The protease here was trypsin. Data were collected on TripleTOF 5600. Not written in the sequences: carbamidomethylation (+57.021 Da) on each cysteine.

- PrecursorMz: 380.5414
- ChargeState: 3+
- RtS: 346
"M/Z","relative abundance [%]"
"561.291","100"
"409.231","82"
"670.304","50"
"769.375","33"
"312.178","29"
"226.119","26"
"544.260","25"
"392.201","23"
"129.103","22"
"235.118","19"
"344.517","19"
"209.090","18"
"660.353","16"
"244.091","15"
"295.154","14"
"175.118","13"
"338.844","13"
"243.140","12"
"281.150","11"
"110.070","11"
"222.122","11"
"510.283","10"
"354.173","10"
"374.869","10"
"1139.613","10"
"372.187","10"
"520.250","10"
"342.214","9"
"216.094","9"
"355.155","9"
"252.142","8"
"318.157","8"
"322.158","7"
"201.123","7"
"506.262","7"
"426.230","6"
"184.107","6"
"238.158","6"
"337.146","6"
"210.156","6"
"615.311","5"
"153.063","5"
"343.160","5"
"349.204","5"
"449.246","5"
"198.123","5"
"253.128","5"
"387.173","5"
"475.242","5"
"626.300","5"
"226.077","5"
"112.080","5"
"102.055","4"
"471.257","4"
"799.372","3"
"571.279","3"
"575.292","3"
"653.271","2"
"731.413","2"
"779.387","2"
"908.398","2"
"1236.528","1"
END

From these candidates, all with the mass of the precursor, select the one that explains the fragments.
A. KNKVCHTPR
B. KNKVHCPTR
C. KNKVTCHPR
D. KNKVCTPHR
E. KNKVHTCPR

D fits best. Number of matched b and y ions: 6 for A, 5 for B, 6 for C, 8 for D and 5 for E.

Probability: 99%
Ion assignments: 110.07 is imm(H), 175.12 is y1, 226.12 is b2-NH3, 295.15 is y2-NH3, 312.18 is y2, 342.21 is int NKV, 374.87 is parent-NH3^3, 392.20 is y3-NH3, 409.23 is y3, 449.25 is y7^2, 506.26 is y8^2, 510.28 is y4, 653.27 is y5-NH3, 670.30 is y5, 769.38 is y6, 1139.61 is parent